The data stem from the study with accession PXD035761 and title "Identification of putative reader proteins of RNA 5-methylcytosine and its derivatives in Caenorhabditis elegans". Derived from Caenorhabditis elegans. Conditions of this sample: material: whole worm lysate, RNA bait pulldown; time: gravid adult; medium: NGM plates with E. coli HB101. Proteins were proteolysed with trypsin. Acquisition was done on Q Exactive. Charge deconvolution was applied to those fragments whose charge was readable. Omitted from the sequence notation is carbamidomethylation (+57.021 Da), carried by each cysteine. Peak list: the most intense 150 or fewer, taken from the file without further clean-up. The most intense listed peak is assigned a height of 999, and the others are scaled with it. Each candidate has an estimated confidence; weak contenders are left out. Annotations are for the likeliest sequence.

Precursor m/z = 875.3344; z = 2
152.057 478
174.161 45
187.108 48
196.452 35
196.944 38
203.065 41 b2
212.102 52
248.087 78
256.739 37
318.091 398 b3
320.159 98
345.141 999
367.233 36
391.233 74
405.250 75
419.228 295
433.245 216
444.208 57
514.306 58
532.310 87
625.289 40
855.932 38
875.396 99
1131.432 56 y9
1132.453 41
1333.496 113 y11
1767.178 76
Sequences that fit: {"SDDVDSFDDESFDEK": "probable, 90%"}
PTMs: none | Matched intensity: 16% | Bonds covered: 4 of 14 | Organism: Caenorhabditis elegans